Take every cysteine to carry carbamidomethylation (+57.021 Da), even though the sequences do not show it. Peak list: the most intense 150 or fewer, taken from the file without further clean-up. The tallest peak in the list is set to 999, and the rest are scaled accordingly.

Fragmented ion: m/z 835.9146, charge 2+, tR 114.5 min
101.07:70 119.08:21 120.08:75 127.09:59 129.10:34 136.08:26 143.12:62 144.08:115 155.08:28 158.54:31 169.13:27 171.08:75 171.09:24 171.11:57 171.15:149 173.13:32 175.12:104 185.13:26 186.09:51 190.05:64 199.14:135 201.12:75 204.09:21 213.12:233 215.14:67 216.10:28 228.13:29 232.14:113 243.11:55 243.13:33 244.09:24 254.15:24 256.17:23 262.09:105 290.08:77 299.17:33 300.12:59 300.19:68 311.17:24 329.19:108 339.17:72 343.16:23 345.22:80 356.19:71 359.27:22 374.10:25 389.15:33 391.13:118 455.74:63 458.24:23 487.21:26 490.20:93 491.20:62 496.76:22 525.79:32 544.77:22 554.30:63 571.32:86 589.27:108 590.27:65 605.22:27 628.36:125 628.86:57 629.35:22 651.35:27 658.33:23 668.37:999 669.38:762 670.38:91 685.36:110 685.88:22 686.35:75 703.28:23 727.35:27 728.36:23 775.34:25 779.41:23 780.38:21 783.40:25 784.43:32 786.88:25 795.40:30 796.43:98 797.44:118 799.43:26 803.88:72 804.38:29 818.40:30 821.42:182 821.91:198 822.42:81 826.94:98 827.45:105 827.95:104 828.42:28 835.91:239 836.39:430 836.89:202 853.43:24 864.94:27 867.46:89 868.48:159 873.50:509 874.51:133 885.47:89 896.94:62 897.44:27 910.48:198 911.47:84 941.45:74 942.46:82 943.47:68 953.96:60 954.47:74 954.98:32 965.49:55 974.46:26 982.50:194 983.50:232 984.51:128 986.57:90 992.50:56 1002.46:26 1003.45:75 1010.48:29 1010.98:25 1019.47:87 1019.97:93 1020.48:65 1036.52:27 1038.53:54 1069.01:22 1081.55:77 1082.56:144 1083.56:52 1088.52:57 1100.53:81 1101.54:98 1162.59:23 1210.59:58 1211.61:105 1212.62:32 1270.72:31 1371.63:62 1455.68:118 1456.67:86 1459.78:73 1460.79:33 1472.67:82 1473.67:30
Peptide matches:
1. VVTCEVDAQPPELGR as its M+1 isotope (confidence 0.90)
Formula: C70H116N20O25S; Species: Homo sapiens; Stretches of unproven order: P11-E12
Peak annotations:
ion	m/z
Q immonium	101.07
a2	171.15
y1	175.12
b2	199.14
y2	232.14
b3	300.19
y3	345.22
int CEV	389.15
int TCE	391.13
int VTCE	490.20
int VTCE isotope	491.20
y5-17	554.30
y5	571.32
b5	589.27
y6-17	651.35
y6	668.37
y6 isotope	669.38
y6 2nd isotope	670.38
y13-18(2+)	727.35
y7-17	779.41
y7	796.43
y7 isotope	797.44
y8	867.46
a9	974.46
y9	982.50
y9 isotope	983.50
b9	1002.46
y10	1081.55
y10 isotope	1082.56
y11	1210.59
y11 isotope	1211.61
y11 2nd isotope	1212.62

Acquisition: organism=Homo sapiens. The digestion used trypsin. Fragmented using HCD.